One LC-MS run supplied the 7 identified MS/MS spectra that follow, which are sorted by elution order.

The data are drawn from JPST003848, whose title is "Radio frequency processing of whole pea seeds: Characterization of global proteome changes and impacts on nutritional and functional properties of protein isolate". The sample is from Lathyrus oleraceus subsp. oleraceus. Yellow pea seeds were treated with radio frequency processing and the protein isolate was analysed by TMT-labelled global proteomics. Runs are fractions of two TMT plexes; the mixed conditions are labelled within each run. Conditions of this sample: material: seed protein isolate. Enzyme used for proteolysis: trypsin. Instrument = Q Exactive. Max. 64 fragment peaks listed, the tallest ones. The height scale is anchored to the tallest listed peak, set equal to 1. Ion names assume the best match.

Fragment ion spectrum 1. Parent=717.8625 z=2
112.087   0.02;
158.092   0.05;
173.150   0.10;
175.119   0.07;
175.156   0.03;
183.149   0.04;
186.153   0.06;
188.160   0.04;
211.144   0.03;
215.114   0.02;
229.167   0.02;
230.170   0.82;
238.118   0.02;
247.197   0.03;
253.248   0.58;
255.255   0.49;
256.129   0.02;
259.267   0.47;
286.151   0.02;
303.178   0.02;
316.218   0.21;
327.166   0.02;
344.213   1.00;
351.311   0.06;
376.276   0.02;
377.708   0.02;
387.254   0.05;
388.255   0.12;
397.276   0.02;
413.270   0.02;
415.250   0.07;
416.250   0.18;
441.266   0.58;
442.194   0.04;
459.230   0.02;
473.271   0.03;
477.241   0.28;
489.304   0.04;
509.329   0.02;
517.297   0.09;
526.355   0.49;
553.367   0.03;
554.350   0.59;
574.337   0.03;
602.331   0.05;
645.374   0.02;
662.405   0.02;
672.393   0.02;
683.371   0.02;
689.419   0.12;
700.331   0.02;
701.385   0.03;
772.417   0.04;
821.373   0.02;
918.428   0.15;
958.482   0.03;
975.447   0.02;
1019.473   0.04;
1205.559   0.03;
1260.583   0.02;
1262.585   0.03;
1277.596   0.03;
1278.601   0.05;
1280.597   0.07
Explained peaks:
175.119	y_1+ +R
303.178	y_3+ +AG
477.241	y_5+ +SS
821.373	y_9+
918.428	y_10+ +P
1019.473	y_11+ +T
416.250	b_1+ +[TMT6plex]-W
517.297	b_2+ +T
701.385	b_4+ +PS
772.417	b_5+ +A
958.482	b_7+ +AD
158.092	y_1-NH3+
215.114	y_2-NH3+
286.151	y_3-NH3+
459.230	y_5-H2O+
683.371	b_4-H2O+
388.255	a_1+
489.304	a_2+
112.087	imm(R-NH3)
230.170	cleaved tag
Best candidate: [TMT6plex]-WTPSAADSSAGR
Estimated probability: 99%
Share of listed intensity explained: 27%

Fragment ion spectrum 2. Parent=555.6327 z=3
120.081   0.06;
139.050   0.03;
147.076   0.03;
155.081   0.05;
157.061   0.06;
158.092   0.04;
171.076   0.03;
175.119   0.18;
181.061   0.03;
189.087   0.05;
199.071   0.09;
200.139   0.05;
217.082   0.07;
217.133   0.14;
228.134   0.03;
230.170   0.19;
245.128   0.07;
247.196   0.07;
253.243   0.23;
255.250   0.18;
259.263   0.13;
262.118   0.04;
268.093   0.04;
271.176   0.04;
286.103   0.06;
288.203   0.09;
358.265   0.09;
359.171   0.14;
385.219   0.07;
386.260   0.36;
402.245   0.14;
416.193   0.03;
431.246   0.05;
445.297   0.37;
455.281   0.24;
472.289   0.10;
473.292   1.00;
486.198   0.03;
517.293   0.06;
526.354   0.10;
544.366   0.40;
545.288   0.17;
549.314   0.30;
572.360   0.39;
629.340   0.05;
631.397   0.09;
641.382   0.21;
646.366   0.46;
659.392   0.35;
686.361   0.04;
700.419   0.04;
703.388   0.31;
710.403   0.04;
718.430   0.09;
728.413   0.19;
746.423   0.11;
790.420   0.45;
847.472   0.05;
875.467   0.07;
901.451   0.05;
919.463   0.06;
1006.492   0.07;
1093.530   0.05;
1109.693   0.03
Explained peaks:
175.119	y_1+ +R
288.203	y_2+ +L
402.245	y_3+ +N
549.314	y_4+ +F
646.366	y_5+ +P
703.388	y_6+ +G
790.420	y_7+ +S
919.463	y_8+ +E
1006.492	y_9+ +S
1093.530	y_10+ +S
158.092	y_1-NH3+
271.176	y_2-NH3+
385.219	y_3-NH3+
629.340	y_5-NH3+
686.361	y_6-NH3+
901.451	y_8-H2O+
359.171	int. PFN
416.193	int. GPFN
120.081	imm(F)
230.170	cleaved tag
Best candidate: [TMT6plex]-RSVSSESGPFNLR
Estimated probability: 90%
Share of listed intensity explained: 32% | From protein: Vicilin, 14 kDa component (P02856) | Taxon: Pisum sativum

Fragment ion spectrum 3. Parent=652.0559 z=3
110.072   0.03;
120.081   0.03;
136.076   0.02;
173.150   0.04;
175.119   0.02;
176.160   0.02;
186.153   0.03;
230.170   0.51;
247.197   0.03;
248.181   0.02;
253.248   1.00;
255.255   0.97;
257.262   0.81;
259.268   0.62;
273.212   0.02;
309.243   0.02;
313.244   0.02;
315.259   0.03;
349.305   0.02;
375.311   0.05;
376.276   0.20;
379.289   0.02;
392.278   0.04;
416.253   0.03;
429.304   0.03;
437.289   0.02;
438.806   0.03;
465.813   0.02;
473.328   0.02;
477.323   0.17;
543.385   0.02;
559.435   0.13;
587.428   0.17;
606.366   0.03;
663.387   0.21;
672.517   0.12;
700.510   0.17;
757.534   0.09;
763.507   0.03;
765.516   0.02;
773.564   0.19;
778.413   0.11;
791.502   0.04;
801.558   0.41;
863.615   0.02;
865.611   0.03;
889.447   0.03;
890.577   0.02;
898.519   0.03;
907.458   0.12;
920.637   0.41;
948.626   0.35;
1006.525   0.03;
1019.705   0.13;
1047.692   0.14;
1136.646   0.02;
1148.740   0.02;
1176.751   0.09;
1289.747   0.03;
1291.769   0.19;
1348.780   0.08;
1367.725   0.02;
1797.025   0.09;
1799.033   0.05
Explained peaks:
376.276	y_1+ +K[TMT6plex]
477.323	y_2+ +T
606.366	y_3+ +E
663.387	y_4+ +G
778.413	y_5+ +D
907.458	y_6+ +E
1006.525	y_7+ +V
1367.725	y_10+ +LTF
587.428	b_1+ +[TMT6plex]-K[TMT6plex]
700.510	b_2+ +L
801.558	b_3+ +T
948.626	b_4+ +F
1047.692	b_5+ +V
1291.769	b_7+ +ED
1348.780	b_8+ +G
889.447	y_6-H2O+
392.278	b_3-H2O++
465.813	b_4-H2O++
559.435	a_1+
672.517	a_2+
773.564	a_3+
920.637	a_4+
1019.705	a_5+
120.081	imm(F)
230.170	cleaved tag
Best candidate: [TMT6plex]-K[TMT6plex]LTFVEDGETK[TMT6plex]
Estimated probability: 99%
Share of listed intensity explained: 47%

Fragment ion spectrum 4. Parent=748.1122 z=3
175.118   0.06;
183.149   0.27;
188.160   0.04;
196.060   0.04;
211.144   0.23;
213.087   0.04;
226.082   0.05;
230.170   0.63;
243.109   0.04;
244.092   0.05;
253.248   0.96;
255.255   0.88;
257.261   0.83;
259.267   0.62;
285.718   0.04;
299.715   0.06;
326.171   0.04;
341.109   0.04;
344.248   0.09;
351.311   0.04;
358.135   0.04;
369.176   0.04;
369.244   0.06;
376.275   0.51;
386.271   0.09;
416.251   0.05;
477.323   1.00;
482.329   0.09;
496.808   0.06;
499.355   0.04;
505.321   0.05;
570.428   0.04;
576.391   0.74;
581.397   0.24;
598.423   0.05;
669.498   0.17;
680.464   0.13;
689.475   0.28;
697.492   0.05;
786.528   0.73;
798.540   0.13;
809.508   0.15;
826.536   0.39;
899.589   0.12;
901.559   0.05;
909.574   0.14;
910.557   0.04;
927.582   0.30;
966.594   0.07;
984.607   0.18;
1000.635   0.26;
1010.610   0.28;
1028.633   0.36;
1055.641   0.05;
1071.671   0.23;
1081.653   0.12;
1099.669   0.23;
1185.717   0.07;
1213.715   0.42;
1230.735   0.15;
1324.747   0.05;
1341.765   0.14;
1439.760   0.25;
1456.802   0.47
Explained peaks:
376.275	y_1+ +K[TMT6plex]
477.323	y_2+ +T
576.391	y_3+ +V
689.475	y_4+ +L
786.528	y_5+ +P
901.559	y_6+ +D
386.271	b_1+ +[TMT6plex]-R
499.355	b_2+ +L
598.423	b_3+ +V
299.715	b_3++
697.492	b_4+ +V
826.536	b_5+ +E
927.582	b_6+ +T
1028.633	b_7+ +T
1099.669	b_8+ +A
1213.715	b_9+ +N
1341.765	b_10+ +Q
1456.802	b_11+ +D
482.329	b_2-NH3+
581.397	b_3-NH3+
680.464	b_4-NH3+
809.508	b_5-NH3+
909.574	b_6-H2O+
910.557	b_6-NH3+
1010.610	b_7-H2O+
1081.653	b_8-H2O+
1324.747	b_10-NH3+
1439.760	b_11-NH3+
570.428	a_3+
669.498	a_4+
798.540	a_5+
899.589	a_6+
1000.635	a_7+
1071.671	a_8+
1185.717	a_9+
183.149	int. PL-CO
211.144	int. PL
213.087	int. DP
243.109	int. NQ
244.092	int. QD
326.171	int. DPL
358.135	int. NQD
230.170	cleaved tag
Best candidate: [TMT6plex]-RLVVETTANQDPLVTK[TMT6plex]
Estimated probability: 99%
Share of listed intensity explained: 69% | From protein: Superoxide dismutase (KIW84_052142, A0A9D5AH16) | Taxon: Pisum sativum

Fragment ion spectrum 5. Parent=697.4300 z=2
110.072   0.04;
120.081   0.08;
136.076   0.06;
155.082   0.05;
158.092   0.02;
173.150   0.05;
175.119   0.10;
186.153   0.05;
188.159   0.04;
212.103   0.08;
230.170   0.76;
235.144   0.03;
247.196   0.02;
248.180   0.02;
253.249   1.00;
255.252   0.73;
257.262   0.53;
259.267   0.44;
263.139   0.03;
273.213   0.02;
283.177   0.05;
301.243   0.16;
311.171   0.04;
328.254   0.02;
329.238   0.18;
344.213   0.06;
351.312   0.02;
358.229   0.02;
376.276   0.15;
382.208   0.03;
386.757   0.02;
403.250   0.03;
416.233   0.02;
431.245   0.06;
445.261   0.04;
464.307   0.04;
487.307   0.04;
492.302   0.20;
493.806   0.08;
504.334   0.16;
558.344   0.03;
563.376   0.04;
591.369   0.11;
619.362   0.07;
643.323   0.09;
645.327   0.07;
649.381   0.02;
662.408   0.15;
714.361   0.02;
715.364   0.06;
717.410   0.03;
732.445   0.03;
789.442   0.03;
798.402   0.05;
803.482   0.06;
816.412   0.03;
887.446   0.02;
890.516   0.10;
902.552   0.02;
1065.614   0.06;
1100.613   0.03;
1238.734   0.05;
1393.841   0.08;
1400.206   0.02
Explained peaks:
376.276	y_1+ +K[TMT6plex]
504.334	y_2+ +Q
619.362	y_3+ +D
732.445	y_4+ +I
803.482	y_5+ +A
902.552	y_6+ +V
1065.614	y_7+ +Y
329.238	b_1+ +[TMT6plex]-V
492.302	b_2+ +Y
591.369	b_3+ +V
662.408	b_4+ +A
890.516	b_6+ +ID
487.307	y_2-NH3+
301.243	a_1+
464.307	a_2+
563.376	a_3+
1393.841	p+
136.076	imm(Y)
230.170	cleaved tag
Best candidate: [TMT6plex]-VYVAIDQK[TMT6plex]
Estimated probability: 99%
Share of listed intensity explained: 36%

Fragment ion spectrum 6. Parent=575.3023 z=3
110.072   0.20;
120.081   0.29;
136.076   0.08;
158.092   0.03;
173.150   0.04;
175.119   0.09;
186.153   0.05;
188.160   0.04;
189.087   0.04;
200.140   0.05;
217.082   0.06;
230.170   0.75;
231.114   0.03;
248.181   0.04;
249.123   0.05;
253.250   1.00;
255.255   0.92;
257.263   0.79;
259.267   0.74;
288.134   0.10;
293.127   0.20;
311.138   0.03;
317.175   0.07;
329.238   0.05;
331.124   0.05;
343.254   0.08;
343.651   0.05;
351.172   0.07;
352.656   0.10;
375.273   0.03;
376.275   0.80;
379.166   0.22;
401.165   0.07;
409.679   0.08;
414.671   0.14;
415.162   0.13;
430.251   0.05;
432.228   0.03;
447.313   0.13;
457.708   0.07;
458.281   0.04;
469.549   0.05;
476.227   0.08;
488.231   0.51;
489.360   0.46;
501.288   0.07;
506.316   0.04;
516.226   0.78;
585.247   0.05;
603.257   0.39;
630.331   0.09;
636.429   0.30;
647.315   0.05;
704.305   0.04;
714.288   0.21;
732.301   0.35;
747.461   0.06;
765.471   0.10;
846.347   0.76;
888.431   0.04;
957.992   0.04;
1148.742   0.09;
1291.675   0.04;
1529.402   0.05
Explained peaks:
376.275	y_1+ +K[+229.1629]
489.360	y_2+ +L
636.429	y_3+ +F
765.471	y_4+ +E
379.166	b_1+ +[+229.1629]-C[+45.9877]
516.226	b_2+ +H
603.257	b_3+ +S
732.301	b_4+ +E
846.347	b_5+ +N
747.461	y_4-H2O+
585.247	b_3-H2O+
293.127	b_3-H2O++
714.288	b_4-H2O+
414.671	b_5-H2O++
415.162	b_5-NH3++
351.172	a_1+
488.231	a_2+
704.305	a_4+
189.087	int. SE-CO
217.082	int. SE
331.124	int. SEN
110.072	imm(H)
120.081	imm(F)
230.170	cleaved tag
Best candidate: [+229.1629]-C[+45.9877]HSENLEFLK[+229.1629]
Estimated probability: 90%
From protein: CHCH domain-containing protein (KIW84_044994, A0A9D4XM03) | Taxon: Pisum sativum

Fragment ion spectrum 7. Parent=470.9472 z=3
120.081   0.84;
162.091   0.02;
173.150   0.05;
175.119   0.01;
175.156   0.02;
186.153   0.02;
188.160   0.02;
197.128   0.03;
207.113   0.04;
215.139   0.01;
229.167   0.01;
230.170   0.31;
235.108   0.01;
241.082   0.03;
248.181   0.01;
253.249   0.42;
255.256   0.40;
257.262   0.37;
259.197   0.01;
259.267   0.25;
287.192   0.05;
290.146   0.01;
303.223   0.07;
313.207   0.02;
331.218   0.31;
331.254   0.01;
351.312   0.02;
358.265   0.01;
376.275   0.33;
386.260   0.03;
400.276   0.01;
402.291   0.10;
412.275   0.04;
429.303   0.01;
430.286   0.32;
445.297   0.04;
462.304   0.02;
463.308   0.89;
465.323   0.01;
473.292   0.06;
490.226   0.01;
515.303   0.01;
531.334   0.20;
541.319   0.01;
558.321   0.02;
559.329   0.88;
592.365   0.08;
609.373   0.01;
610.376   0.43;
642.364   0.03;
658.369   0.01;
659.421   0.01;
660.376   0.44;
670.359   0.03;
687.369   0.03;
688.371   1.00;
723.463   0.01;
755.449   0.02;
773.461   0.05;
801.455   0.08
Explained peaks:
376.275	y_1+ +K[TMT6plex]
463.308	y_2+ +S
610.376	y_3+ +F
723.463	y_4+ +I
331.218	b_1+ +[TMT6plex]-T
430.286	b_2+ +V
559.329	b_3+ +E
688.371	b_4+ +E
801.455	b_5+ +I
358.265	y_1-H2O+
445.297	y_2-H2O+
592.365	y_3-H2O+
412.275	b_2-H2O+
541.319	b_3-H2O+
670.359	b_4-H2O+
303.223	a_1+
402.291	a_2+
531.334	a_3+
660.376	a_4+
773.461	a_5+
207.113	int. FS-CO
235.108	int. FS
120.081	imm(F)
230.170	cleaved tag
Best candidate: [TMT6plex]-TVEEIFSK[TMT6plex]
Estimated probability: 99%
Share of listed intensity explained: 76%